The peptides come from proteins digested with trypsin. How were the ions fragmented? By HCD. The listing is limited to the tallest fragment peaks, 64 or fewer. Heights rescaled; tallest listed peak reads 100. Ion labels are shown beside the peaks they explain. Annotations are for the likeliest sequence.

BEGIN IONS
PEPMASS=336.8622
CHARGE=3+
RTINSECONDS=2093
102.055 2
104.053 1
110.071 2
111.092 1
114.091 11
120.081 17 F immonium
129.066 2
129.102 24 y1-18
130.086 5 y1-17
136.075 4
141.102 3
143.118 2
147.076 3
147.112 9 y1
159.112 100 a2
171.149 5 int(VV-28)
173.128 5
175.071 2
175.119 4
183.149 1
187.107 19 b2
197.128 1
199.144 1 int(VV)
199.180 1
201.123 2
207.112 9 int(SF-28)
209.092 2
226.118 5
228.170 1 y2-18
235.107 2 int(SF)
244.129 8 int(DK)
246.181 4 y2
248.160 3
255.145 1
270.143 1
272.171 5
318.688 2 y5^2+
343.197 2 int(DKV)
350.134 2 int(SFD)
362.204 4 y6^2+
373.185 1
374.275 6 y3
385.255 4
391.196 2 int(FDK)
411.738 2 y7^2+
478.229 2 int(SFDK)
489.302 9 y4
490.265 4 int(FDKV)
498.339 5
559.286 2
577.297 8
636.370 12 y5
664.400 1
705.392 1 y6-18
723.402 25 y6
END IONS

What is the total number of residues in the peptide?
It has 9 residues.

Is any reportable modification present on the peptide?
No modification to report.

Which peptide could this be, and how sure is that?
SVVSFDKVK - 0.99

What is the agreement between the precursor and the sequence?
Against the calculated m/z of 336.8623, the error is -0.4 ppm.